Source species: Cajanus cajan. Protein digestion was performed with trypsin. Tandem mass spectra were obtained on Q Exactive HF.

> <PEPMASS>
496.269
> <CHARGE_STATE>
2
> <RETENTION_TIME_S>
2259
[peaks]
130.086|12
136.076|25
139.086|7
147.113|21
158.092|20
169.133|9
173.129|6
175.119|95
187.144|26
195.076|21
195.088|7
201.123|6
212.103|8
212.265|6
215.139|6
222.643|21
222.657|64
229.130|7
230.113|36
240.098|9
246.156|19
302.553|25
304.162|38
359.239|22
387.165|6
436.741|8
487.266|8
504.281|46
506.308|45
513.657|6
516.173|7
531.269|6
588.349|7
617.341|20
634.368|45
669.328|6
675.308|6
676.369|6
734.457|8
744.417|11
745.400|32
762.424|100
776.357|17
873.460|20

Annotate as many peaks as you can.
158.09 -> y1-NH3, 175.12 -> y1, 212.10 -> b2-H2O, 229.13 -> y2-NH3, 230.11 -> b2, 246.16 -> y2, 359.24 -> y3, 487.27 -> precursor-H2O++, 506.31 -> y4, 617.34 -> y5-NH3, 634.37 -> y5, 745.40 -> y6-NH3, 762.42 -> y6, 873.46 -> y7-NH3

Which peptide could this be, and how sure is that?
  TQQQFLAR, firm, 99%